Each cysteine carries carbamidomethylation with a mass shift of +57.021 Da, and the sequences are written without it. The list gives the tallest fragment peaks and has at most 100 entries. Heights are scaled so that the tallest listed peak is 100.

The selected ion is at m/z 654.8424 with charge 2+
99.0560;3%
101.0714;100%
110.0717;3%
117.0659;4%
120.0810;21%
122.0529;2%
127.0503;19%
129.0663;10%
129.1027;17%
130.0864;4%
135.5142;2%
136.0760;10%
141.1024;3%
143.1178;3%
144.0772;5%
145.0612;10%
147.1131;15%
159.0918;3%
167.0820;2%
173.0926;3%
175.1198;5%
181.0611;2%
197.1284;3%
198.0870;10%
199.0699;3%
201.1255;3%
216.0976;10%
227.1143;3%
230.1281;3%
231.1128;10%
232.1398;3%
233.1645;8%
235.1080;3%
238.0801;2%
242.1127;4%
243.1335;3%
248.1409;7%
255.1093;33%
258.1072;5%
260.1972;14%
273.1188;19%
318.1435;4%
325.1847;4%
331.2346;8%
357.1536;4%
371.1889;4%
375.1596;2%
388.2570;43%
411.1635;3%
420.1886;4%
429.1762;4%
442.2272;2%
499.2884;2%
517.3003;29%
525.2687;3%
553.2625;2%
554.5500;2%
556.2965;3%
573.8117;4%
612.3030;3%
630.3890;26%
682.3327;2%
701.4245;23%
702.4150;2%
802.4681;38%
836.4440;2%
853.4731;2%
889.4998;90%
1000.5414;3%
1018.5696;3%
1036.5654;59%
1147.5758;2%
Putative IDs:
- GSQFSTALEGALK - very strong, 99%
Modifications: none; Molecular formula: C57H93N15O20; Calculated monoisotopic mass: 1307.6721 Da; Precursor mass error: -1.4 ppm; Matched intensity: 81%; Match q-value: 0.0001; Protein: glutamine--fructose-6-phosphate transaminase (isomerizing) (BJF96_g2145, A0A2J8DGY3); Protein positions: 565-577; Precursor neutral mass: 1307.670 Da
Identified fragments: imm(Q) = 101.0714; y9 = 889.4998; y10 = 1036.5654; y4 = 388.2570; y8 = 802.4681; b3-H2O = 255.1093; y5 = 517.3003; y6 = 630.3890; y7 = 701.4245; imm(F) = 120.0810; b2-H2O = 127.0503; b3 = 273.1188; y1-H2O = 129.1027; y1 = 147.1131; y2 = 260.1972; internal-GA = 129.0663; b2 = 145.0612; internal-SQ-H2O = 198.0870; internal-SQ = 216.0976; y3 = 331.2346; internal-EGA = 258.1072; y11-H2O++ = 573.8117; y1-NH3 = 130.0864; a2 = 117.0659; b4 = 420.1886; internal-TA = 173.0926; internal-LE = 243.1335; internal-FS = 235.1080; y5-H2O = 499.2884

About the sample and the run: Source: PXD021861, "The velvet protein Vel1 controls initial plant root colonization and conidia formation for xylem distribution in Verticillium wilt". The sample derives from Verticillium dahliae JR2. Recorded for this sample: strain: JR2; material: mycelium; medium: potato dextrose medium; time: 72 h growth; extract: GFP-Trap affinity pull-down. The enzyme used for digestion was trypsin. Instrument used: Q Exactive HF. Note that fragments of known charge are reported as if singly charged.